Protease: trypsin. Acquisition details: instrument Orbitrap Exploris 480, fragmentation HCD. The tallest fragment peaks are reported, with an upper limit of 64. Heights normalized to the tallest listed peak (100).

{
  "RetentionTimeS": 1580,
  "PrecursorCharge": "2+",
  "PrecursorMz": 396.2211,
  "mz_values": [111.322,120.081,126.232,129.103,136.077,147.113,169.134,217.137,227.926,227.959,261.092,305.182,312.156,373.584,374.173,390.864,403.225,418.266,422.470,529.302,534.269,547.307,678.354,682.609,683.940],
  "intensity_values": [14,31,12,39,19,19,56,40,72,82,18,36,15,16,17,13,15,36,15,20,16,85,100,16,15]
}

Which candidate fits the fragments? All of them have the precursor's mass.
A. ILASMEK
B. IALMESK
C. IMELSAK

C, peptide IMELSAK.

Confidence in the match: 98%
Annotated peaks: 147.113: y(1) | 305.182: y(3) | 418.266: y(4) | 547.307: y(5) | 678.354: y(6) | 374.173: b(3) | 129.103: y(1)-18 | 529.302: y(5)-18 | 217.137: a(2) | 261.092: internal-ME